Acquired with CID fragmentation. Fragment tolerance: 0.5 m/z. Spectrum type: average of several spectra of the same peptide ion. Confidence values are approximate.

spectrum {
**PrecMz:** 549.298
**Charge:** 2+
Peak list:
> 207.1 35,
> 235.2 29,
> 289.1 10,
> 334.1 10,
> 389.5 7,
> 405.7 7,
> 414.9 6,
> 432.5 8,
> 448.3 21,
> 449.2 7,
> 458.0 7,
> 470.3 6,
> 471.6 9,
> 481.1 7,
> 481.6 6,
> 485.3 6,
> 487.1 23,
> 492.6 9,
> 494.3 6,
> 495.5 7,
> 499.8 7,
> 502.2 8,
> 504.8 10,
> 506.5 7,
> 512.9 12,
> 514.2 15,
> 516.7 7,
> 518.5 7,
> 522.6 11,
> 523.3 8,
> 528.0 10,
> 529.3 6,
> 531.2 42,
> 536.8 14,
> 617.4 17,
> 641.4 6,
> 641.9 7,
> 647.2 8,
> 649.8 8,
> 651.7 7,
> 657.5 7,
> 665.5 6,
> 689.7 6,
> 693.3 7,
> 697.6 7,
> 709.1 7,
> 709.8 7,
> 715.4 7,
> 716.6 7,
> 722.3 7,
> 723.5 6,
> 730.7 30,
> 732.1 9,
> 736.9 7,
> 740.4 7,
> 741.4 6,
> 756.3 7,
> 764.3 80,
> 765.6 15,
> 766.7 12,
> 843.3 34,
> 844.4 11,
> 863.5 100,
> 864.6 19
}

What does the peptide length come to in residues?
9 residues long.

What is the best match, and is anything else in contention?
SFVFDLEIK
Confidence: 98%

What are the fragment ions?
502.2  y4
617.4  y5
764.3  y6
863.5  y7
235.2  b2
334.1  b3
485.3  y4-NH3
207.1  a2
864.6  y7 isotope

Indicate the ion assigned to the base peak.
What appears at m/z 863.5 is y7, namely the last 7 residues (VFDLEIK), charge 1+.

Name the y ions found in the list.
y4, y5, y6 and y7.